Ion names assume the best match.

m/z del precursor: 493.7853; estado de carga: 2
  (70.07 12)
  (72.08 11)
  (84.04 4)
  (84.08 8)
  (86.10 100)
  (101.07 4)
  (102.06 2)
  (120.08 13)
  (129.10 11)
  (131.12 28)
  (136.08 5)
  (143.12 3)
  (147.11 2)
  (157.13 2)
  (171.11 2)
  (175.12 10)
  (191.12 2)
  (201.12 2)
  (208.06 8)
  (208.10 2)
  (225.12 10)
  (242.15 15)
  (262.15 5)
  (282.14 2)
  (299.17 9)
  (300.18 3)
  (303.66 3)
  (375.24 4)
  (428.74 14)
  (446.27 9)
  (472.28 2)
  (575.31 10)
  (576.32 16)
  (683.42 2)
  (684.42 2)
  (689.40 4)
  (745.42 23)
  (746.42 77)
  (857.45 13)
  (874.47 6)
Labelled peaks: 175.12 = y1, 262.15 = y2, 375.24 = y3, 446.27 = y4, 575.31 = y5, 745.42 = y7, 242.15 = b2, 299.17 = b3, 225.12 = b2-NH3, 282.14 = b3-NH3, 143.12 = internal GI-CO, 171.11 = internal GI, 201.12 = internal LS, 84.04 = imm(E-H2O), 86.10 = imm(L/I), 101.07 = imm(Q), 102.06 = imm(E)
Matches:
1. LQGIEALSR: very high
Theoretical neutral mass: 985.5556 Da | Mass error: +0.4 ppm | Bond coverage: 7 of 8 | Measured neutral mass: 985.556 Da | Residues the ladder does not order: L1-Q2

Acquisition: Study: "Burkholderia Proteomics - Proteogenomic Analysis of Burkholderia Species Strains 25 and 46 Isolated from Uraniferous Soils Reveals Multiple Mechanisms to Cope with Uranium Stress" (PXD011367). The sample is from Burkholderia sp. H5.7(2011). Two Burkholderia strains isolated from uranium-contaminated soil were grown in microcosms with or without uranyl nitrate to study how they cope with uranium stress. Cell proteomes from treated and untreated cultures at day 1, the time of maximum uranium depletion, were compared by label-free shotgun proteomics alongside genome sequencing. Experimental condition: strain: SRS-46; genome: SAMN08567954; material: cells; treatment: uranyl nitrate; dose: 1000 µM uranium; time: 1 day; medium: 4 M medium with 0.04% yeast extract. Protease for the digest: trypsin. Data were collected on Q Exactive.